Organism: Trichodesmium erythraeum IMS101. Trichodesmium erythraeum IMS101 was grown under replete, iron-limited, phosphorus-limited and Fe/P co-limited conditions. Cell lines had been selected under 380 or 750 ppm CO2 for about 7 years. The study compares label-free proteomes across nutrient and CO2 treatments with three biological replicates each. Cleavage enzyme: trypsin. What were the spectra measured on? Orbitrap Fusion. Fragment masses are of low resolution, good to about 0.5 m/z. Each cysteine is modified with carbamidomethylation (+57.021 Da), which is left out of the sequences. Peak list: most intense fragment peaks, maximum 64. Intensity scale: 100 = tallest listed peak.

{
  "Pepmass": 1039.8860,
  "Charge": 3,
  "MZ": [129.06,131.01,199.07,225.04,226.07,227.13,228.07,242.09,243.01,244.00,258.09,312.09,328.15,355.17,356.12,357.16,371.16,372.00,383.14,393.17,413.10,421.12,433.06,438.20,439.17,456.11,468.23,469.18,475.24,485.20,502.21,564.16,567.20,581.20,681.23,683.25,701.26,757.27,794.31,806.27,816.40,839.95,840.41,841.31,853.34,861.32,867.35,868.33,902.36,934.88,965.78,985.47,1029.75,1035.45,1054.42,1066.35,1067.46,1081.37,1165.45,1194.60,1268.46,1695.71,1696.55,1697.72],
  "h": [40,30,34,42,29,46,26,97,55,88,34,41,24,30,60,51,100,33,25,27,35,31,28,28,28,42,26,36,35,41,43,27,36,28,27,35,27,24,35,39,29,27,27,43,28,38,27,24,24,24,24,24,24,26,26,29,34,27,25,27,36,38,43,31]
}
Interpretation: LQEIINQLENVKPETTFYQQAQELLK (prob. 0.90)
Chemical formula: C140H225N35O45
Bonds covered: 7 of 25
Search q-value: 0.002
Protein match: Uncharacterized protein (Tery_3829, Q10Y02)
Stretches of unproven order: L1-Q2, N6-K12, P13-Q20, A21-Q22, E23-L24, L25-K26
Peak assignments:
- y1-H2O, 129.06
- y2++, 131.01
- b2-NH3, 225.04
- b2, 242.09
- y3-H2O, 355.17
- b3, 371.16
- b3 M+1, 372.00
- y4, 502.21
- y6, 701.26
- b14-NH3++ or b14-H2O++, 816.40
- y21+++, 841.31
- b9 or b18++, 1081.37
- y14, 1695.71
- y14 M+1, 1696.55